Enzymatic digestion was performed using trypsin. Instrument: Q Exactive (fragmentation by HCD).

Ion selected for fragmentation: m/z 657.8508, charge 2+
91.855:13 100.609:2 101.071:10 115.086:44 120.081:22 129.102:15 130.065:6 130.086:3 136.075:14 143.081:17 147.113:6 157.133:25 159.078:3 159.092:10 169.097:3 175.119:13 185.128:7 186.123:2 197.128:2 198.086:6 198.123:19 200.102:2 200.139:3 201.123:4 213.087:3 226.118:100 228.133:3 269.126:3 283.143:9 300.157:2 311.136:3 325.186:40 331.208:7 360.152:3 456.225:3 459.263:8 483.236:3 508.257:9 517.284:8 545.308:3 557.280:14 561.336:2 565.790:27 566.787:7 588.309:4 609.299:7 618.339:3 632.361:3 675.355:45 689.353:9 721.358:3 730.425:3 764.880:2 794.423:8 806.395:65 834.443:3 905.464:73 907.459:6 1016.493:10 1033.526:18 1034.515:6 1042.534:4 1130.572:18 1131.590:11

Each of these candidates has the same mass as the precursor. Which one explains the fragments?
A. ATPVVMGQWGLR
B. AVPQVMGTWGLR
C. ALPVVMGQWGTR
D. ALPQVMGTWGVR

Selected: D, ALPQVMGTWGVR. Counting the matched b and y ions gives 1 for A, 2 for B, 5 for C and 11 for D.

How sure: near certain
Fragment ions:
y1: 175.12
y3: 331.21
y4: 517.28
y5: 618.34
y6: 675.36
y7: 806.40
y8: 905.46
y9: 1033.53
y10: 1130.57
y10²⁺: 565.79
b2: 185.13
y9-NH3: 1016.49
y9-H2O²⁺: 508.26
y10-NH3²⁺: 557.28
a2: 157.13
GT internal: 159.08
PQ-CO internal: 198.12
QV-CO internal: 200.14
PQ internal: 226.12
QV internal: 228.13
PQV internal: 325.19
PQVM internal: 456.23
imm(Q): 101.07
imm(W): 159.09
Probable second peptide in the scan: DLQNHLLFETATEVANR, charge 3, m/z 657.67; its peaks: y4 459.26, y5 588.31, y6 689.35, b6 721.36, b7 834.44